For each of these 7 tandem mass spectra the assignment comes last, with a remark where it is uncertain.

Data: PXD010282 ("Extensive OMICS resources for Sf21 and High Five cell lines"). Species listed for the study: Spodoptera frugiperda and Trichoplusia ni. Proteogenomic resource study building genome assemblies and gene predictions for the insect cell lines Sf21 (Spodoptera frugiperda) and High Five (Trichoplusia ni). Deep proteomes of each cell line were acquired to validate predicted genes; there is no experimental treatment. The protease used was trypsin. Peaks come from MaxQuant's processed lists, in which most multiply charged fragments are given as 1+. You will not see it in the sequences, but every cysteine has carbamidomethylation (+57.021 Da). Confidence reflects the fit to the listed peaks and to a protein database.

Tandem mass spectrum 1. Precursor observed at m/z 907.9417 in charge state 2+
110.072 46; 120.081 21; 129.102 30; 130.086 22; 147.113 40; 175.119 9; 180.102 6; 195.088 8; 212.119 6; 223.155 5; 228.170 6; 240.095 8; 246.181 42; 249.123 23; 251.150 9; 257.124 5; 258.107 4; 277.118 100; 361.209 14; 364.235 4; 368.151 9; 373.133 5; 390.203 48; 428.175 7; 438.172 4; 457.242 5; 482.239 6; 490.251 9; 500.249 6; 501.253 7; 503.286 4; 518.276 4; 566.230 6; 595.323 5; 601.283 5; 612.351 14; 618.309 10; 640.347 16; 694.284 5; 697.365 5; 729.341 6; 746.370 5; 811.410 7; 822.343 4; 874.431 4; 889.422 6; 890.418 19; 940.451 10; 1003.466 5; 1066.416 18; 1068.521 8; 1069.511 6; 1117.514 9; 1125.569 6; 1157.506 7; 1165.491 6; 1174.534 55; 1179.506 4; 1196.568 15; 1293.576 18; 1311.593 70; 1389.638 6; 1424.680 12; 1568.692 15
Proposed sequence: FELLHGNEQQQEDVK as its M+1 isotope - 99%
Labelled peaks: 110.07 imm. H, 120.08 imm. F, 129.10 y1-18, 130.09 y1-17, 147.11 y1, 195.09 HG internal, 223.16 LH-28 internal, 228.17 y2-18, 246.18 y2, 249.12 a2, 251.15 LH internal, 257.12 QQ internal, 258.11 EQ internal, 277.12 b2, 361.21 y3, 364.24 LLH internal, 373.13 QED internal, 390.20 b3, 438.17 HGNE internal, 490.25 y4, 503.29 b4, 601.28 y5-17, 612.35 a5, 618.31 y5, 640.35 b5, 697.37 b6, 729.34 y6-17, 746.37 y6, 811.41 b7, 874.43 y7, 940.45 b8, 1003.47 y8, 1117.51 y9, 1157.51 y10-17, 1174.53 y10, 1196.57 b10, 1293.58 y11-18, 1311.59 y11, 1424.68 y12, 1568.69 b13

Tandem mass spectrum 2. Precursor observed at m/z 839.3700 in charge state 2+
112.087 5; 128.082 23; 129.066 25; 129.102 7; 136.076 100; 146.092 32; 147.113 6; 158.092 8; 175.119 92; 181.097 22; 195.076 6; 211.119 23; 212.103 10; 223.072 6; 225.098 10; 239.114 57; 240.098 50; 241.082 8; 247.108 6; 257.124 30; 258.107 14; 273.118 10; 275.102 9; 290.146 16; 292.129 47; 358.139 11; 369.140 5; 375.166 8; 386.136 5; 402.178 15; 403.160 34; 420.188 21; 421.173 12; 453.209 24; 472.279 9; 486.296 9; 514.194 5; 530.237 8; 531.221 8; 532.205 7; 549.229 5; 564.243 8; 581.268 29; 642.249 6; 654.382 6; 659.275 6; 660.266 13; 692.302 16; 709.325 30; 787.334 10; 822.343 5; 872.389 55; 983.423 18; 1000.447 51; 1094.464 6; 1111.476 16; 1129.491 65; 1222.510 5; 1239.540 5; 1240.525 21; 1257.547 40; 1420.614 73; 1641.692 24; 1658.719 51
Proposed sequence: QQYQEQYQQYDR as its M+1 isotope - 99%
Labelled peaks: 112.09 imm. R-17, 136.08 imm. Y, 158.09 y1-17, 175.12 y1, 239.11 b2-18, 240.10 b2-17, 257.12 b2, 258.11 QE internal, 273.12 y2-17, 290.15 y2, 292.13 QY internal, 402.18 b3-18, 403.16 b3-17, 420.19 b3, 421.17 YQE internal, 453.21 y3, 530.24 b4-18, 531.22 b4-17, 549.23 QYQE internal, 564.24 y4-17, 581.27 y4, 659.28 b5-18, 660.27 b5-17, 692.30 y5-17, 709.33 y5, 787.33 b6-18, 872.39 y6, 983.42 y7-17, 1000.45 y7, 1111.48 y8-18, 1129.49 y8, 1239.54 y9-18, 1240.53 y9-17, 1257.55 y9, 1420.61 y10

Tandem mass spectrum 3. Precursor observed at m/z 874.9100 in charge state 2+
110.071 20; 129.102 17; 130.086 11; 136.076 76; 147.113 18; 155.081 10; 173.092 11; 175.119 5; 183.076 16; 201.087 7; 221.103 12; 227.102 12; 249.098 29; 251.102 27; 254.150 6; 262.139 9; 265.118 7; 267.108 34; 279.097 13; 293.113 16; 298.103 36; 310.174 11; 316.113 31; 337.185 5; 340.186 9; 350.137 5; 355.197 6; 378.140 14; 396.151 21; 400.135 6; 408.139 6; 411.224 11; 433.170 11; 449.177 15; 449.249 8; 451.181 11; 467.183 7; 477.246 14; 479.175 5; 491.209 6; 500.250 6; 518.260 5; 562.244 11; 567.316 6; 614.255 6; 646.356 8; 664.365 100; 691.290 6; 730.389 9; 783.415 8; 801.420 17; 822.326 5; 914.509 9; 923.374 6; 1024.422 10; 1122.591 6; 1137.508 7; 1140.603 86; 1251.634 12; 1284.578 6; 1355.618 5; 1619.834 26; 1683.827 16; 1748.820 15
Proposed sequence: EADYEPELHPGVTYK as its M+1 isotope - 99%
Labelled peaks: 110.07 imm. H, 129.10 y1-18, 130.09 y1-17, 136.08 imm. Y, 147.11 y1, 155.08 PG internal, 173.09 a2, 183.08 b2-18, 201.09 b2, 227.10 EP internal, 251.10 DY-28 internal, 254.15 PGV internal, 265.12 TY internal, 279.10 DY internal, 293.11 YE internal, 298.10 b3-18, 310.17 y2, 316.11 b3, 340.19 PEL internal, 350.14 ADY internal, 355.20 PGVT internal, 408.14 DYE internal, 411.22 y3, 449.25 y8-17^2, 451.18 a4, 477.25 PELH internal, 479.18 b4, 518.26 PGVTY internal, 567.32 y5, 646.36 y6-18, 664.37 y6, 783.42 y7-18, 801.42 y7, 914.51 y8, 1122.59 y10-18, 1140.60 y10, 1251.63 y11-18

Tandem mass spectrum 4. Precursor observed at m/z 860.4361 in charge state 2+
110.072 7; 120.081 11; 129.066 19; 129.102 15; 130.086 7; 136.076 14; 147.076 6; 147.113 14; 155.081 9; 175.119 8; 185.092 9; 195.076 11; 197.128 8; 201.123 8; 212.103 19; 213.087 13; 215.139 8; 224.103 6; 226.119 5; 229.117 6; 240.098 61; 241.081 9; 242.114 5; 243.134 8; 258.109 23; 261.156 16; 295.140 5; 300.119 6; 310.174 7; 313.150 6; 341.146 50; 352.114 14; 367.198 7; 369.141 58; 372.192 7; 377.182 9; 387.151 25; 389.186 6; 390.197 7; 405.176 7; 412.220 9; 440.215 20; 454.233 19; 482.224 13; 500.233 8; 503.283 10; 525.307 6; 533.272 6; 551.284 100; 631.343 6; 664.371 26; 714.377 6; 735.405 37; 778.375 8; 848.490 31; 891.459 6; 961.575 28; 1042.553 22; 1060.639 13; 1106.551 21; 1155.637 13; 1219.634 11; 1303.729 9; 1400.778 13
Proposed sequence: EQEIISQLM(ox)QLENK as its M+1 isotope - 99%
Labelled peaks: 129.10 y1-18, 130.09 y1-17, 147.11 y1, 240.10 b2-18, 241.08 b2-17, 258.11 b2, 261.16 y2, 369.14 b3-18, 372.19 y3-18, 387.15 b3, 389.19 QLM(ox) internal, 390.20 y3, 482.22 b4-18, 500.23 b4, 503.28 y4, 631.34 y5, 714.38 y6-64, 778.38 y6, 891.46 y7, 1042.55 y9-64, 1106.55 y9, 1155.64 y10-64, 1219.63 y10

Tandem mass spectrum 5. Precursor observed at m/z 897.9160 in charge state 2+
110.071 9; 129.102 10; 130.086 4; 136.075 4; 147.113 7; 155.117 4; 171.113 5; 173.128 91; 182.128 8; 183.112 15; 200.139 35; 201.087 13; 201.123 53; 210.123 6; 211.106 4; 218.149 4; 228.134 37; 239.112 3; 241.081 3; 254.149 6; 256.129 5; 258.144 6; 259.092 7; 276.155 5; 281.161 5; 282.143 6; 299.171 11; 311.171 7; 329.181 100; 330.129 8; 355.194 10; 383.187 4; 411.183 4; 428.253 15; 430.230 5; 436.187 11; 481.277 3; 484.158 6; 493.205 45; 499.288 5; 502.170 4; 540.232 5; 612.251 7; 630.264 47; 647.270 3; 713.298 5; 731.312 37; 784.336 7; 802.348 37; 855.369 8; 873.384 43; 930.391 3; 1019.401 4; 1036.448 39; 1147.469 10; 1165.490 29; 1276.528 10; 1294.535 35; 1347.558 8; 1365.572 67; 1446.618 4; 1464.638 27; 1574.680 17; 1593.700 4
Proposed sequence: TVQVAEEYAATHGCEK as its M+2 isotope - 99%
Labelled peaks: 110.07 imm. H, 129.10 y1-18, 130.09 y1-17, 136.08 imm. Y, 147.11 y1, 171.11 VA internal, 173.13 a2, 183.11 b2-18, 200.14 VQ-28 internal, 201.09 AE internal, 201.12 b2, 228.13 VQ internal, 239.11 TH internal, 241.08 EE-18 internal, 258.14 y2-18, 259.09 EE internal, 276.16 y2, 299.17 QVA internal, 311.17 b3-18, 329.18 b3, 330.13 AEE internal, 428.25 b4, 436.19 y3, 481.28 b5-18, 484.16 HGCE internal, 493.21 y4, 499.29 b5, 612.25 y5-18, 630.26 y5, 713.30 y6-18, 731.31 y6, 784.34 y7-18, 802.35 y7, 855.37 y8-18, 873.38 y8, 1036.45 y9, 1165.49 y10, 1276.53 y11-18, 1294.54 y11, 1347.56 y12-18, 1365.57 y12, 1446.62 y13-18, 1464.64 y13, 1574.68 y14-18

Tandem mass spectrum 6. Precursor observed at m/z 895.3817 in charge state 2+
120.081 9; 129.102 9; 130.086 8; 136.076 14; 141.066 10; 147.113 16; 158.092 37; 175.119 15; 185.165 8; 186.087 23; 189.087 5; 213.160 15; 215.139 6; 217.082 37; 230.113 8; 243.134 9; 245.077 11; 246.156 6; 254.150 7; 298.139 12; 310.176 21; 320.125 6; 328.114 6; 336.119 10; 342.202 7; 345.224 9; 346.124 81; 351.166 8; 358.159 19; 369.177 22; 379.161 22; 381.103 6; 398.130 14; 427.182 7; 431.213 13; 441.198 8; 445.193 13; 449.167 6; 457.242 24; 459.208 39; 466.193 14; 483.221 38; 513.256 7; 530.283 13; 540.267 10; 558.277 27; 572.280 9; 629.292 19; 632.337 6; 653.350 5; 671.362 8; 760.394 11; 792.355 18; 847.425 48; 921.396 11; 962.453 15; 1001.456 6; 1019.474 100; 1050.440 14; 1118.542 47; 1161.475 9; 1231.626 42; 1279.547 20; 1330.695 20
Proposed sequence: NAD(-h2o)DITQEEYGDFYK - 50%; alternatively NADD(-h2o)ITQEEYGDFYK - 40%
Labelled peaks (best match): 120.08 imm. F, 129.10 y1-18, 130.09 y1-17, 136.08 imm. Y, 147.11 y1, 158.09 a2, 186.09 b2, 310.18 y2, 320.13 GDF internal, 336.12 YGD internal, 381.10 b4-17, 398.13 b4, 427.18 D(-h2o)DIT internal, 457.24 y3, 629.29 y5, 792.36 y6, 921.40 y7, 1050.44 y8, 1161.48 b10, 1279.55 y10

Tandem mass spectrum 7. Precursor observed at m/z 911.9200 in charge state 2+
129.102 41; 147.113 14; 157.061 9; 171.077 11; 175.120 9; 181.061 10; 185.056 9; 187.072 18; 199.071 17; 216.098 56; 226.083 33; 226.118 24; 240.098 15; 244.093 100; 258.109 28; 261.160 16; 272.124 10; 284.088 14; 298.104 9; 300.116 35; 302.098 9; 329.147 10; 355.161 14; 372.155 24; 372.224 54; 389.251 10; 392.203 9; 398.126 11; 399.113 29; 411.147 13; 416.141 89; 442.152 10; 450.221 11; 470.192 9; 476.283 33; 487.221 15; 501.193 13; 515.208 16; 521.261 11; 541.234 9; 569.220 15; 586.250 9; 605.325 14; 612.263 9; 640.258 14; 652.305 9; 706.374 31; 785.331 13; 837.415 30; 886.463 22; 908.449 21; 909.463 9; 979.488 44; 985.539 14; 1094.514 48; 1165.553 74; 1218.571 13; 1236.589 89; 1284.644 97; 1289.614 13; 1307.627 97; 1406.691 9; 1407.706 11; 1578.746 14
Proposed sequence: NEGDVAAADAAMTESNKK as its M+1 isotope - 99%
Labelled peaks: 129.10 y1-18, 147.11 y1, 187.07 EG internal, 216.10 a2, 226.08 b2-18, 244.09 b2, 258.11 AAD internal, 272.12 GDV internal, 284.09 b3-17, 302.10 EGD internal, 329.15 AAAD internal, 372.22 y3-17, 389.25 y3, 399.11 b4-17, 416.14 b4, 476.28 y4, 515.21 b5, 569.22 b6-17, 586.25 b6, 605.33 y5, 640.26 b7-17, 706.37 y6, 837.42 y7, 908.45 y8, 979.49 y9, 1094.51 y10, 1165.55 y11, 1218.57 y12-18, 1236.59 y12, 1289.61 y13-18, 1307.63 y13, 1406.69 y14, 1407.71 y14 M+1, 1578.75 y16